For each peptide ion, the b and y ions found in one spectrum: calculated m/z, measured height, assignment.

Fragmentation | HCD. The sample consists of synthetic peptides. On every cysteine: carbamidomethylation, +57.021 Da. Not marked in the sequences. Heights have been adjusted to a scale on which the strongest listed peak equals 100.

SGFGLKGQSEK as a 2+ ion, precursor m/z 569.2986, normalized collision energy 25
145.061	7	b(2)
147.113	64	y(1)
276.155	13	y(2)
292.129	18	b(3)
349.151	34	b(4)
363.187	22	y(3)
423.738	48	y(8) 2+
462.235	43	b(5)
496.246	7	b(10) 2+
497.272	94	y(9) 2+
525.783	37	y(10) 2+
548.267	100	y(5)
590.330	12	b(6)
676.362	75	y(6)
775.410	16	b(8)
789.446	14	y(7)
846.468	47	y(8)
862.442	13	b(9)
991.484	39	b(10)

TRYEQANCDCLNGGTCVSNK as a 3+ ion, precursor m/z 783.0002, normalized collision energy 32
147.113	22	y(1)
258.156	10	b(2)
261.156	9	y(2)
348.188	73	y(3)
447.256	10	y(4)
512.219	10	b(8) 2+
525.256	8	y(10) 2+
550.262	27	b(4)
569.733	17	b(9) 2+
607.287	36	y(5)
649.748	8	b(10) 2+
678.321	45	b(5)
706.290	7	b(11) 2+
708.334	9	y(6)
749.358	57	b(6)
765.356	52	y(7)
822.377	92	y(8)
863.401	53	b(7)
936.420	100	y(9)
1023.431	10	b(8)
1049.504	21	y(10)
1138.458	37	b(9)
1209.535	8	y(11)

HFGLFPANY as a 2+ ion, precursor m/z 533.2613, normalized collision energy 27
182.081	34	y(1)
285.135	9	b(2)
296.124	22	y(2)
301.658	1	b(5) 2+
342.156	2	b(3)
350.184	10	b(6) 2+
367.161	1	y(3)
385.703	2	b(7) 2+
455.240	18	b(4)
464.214	18	y(4)
602.309	100	b(5)
611.282	2	y(5)
699.361	2	b(6)
770.398	37	b(7)
884.441	22	b(8)

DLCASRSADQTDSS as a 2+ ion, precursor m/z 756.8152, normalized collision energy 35
106.050	3	y(1)
193.082	41	y(2)
229.118	27	b(2)
308.109	3	y(3)
389.149	26	b(3)
395.679	1	b(7) 2+
409.157	4	y(4)
460.186	6	b(4)
488.711	2	b(9) 2+
547.218	3	b(5)
603.264	1	b(11) 2+
703.319	19	b(6)
790.351	10	b(7)
861.388	43	b(8)
966.412	5	y(9)
976.415	100	b(9)
1053.444	16	y(10)
1104.474	30	b(10)
1124.481	21	y(11)
1205.521	11	b(11)
1284.512	13	y(12)
1320.548	24	b(12)

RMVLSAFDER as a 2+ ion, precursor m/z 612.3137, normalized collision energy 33
175.119	32	y(1)
304.162	100	y(2)
658.370	5	b(6)
724.326	4	y(6)
805.439	7	b(7)
837.410	5	y(7)
920.466	88	b(8)
936.479	6	y(8)
1049.508	6	b(9)
1067.519	10	y(9)

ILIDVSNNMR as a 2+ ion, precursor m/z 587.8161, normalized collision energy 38
175.119	16	y(1)
227.175	100	b(2)
340.259	9	b(3)
534.245	1	y(4)
621.277	2	y(5)
720.346	2	y(6)
835.373	2	y(7)
948.457	3	y(8)
1061.541	13	y(9)

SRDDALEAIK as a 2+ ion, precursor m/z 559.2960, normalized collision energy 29
147.113	58	y(1)
244.140	3	b(2)
260.197	23	y(2)
273.119	1	b(5) 2+
287.184	1	y(5) 2+
329.661	3	b(6) 2+
331.234	19	y(3)
359.167	3	b(3)
394.183	18	b(7) 2+
429.701	12	b(8) 2+
460.277	4	y(4)
474.194	14	b(4)
486.243	1	b(9) 2+
515.780	1	y(9) 2+
545.231	12	b(5)
573.361	2	y(5)
644.398	6	y(6)
658.315	19	b(6)
787.358	64	b(7)
858.395	100	b(8)
874.452	5	y(8)
971.479	37	b(9)

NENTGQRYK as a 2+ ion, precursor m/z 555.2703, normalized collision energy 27
147.113	18	y(1)
244.093	76	b(2)
310.176	13	y(2)
358.136	16	b(3)
376.706	4	y(6) 2+
400.686	5	b(7) 2+
433.728	87	y(7) 2+
459.183	17	b(4)
466.277	14	y(3)
482.218	2	b(8) 2+
498.249	53	y(8) 2+
594.336	9	y(4)
644.263	2	b(6)
651.357	59	y(5)
752.405	50	y(6)
800.365	13	b(7)
866.448	100	y(7)
963.428	16	b(8)
995.490	3	y(8)

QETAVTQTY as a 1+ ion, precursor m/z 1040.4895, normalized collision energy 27
258.108	48	b(2)
359.156	27	b(3)
411.187	12	y(3)
430.193	100	b(4)
512.235	88	y(4)
529.262	85	b(5)
611.304	11	y(5)
630.309	36	b(6)
758.368	22	b(7)
783.388	12	y(7)
859.416	40	b(8)

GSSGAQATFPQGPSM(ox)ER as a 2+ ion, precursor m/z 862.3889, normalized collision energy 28
145.061	1	b(2)
175.119	3	y(1)
232.093	1	b(3)
289.114	1	b(4)
304.162	1	y(2)
360.151	4	b(5)
451.197	1	y(3)
459.211	2	y(8) 2+
488.210	5	b(6)
532.745	1	y(9) 2+
538.229	1	y(4)
559.247	8	b(7)
618.788	1	y(11) 2+
635.282	8	y(5)
660.295	7	b(8)
682.817	4	y(12) 2+
692.303	16	y(6)
718.335	2	y(13) 2+
746.846	1	y(14) 2+
790.362	7	y(15) 2+
807.363	12	b(9)
820.362	3	y(7)
904.416	1	b(10)
917.415	100	y(8)
1032.474	2	b(11)
1064.483	25	y(9)
1089.496	1	b(12)
1165.531	24	y(10)
1236.568	16	y(11)
1364.626	4	y(12)

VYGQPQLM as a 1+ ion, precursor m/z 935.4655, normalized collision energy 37
150.058	35	y(1)
263.139	100	b(2)
263.142	100	y(2)
320.160	24	b(3)
391.201	15	y(3)
448.219	12	b(4)
488.254	50	y(4)
545.272	5	b(5)

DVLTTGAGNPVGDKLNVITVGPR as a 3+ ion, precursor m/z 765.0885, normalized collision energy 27
175.119	1	y(1)
215.103	79	b(2)
272.172	1	y(2)
328.187	34	b(3)
329.193	13	y(3)
428.256	5	y(8) 2+
428.262	5	y(4)
429.234	21	b(4)
529.309	12	y(5)
548.846	2	y(10) 2+
587.304	3	b(6)
606.359	1	y(11) 2+
634.870	8	y(12) 2+
642.393	13	y(6)
658.341	4	b(7)
684.404	2	y(13) 2+
715.362	1	b(8)
732.930	47	y(14) 2+
741.462	5	y(7)
789.952	9	y(15) 2+
818.462	43	y(16) 2+
826.436	2	b(17) 2+
829.405	2	b(9)
853.981	26	y(17) 2+
855.505	12	y(8)
882.492	99	y(18) 2+
882.978	92	b(18) 2+
933.016	100	y(19) 2+
933.502	99	b(19) 2+
968.589	5	y(9)
983.539	99	y(20) 2+
1025.526	3	b(11)
1040.081	25	y(21) 2+
1096.684	3	y(10)
1211.711	2	y(11)
1268.732	6	y(12)
1464.853	4	y(14)

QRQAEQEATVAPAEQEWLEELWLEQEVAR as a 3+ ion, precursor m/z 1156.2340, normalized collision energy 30
175.119	13	y(1)
246.156	22	y(2)
285.167	3	b(2)
345.224	17	y(3)
371.186	2	b(6) 2+
413.226	2	b(3)
435.707	6	b(7) 2+
471.225	6	b(8) 2+
474.267	18	y(4)
484.263	4	b(4)
521.749	14	b(9) 2+
571.283	4	b(10) 2+
602.326	33	y(5)
606.802	6	b(11) 2+
613.305	9	b(5)
655.328	2	b(12) 2+
731.368	60	y(6)
755.368	3	b(14) 2+
819.398	4	b(15) 2+
844.452	67	y(7)
870.406	12	b(7)
883.919	15	b(16) 2+
941.444	17	b(8)
976.958	8	b(17) 2+
1030.532	92	y(8)
1033.500	7	b(18) 2+
1042.491	15	b(9)
1098.022	3	b(19) 2+
1128.053	12	y(18) 2+
1141.560	63	b(10)
1143.616	39	y(9)
1162.543	7	b(20) 2+
1163.571	10	y(19) 2+
1212.597	100	b(11)
1219.085	4	b(21) 2+
1272.658	34	y(10)
1368.667	2	b(23) 2+
1380.687	7	b(13)
1401.701	45	y(11)
1509.729	8	b(14)
1514.785	26	y(12)
1637.788	3	b(15)
1700.864	13	y(13)
1766.830	5	b(16)
1829.907	4	y(14)
1957.965	1	y(15)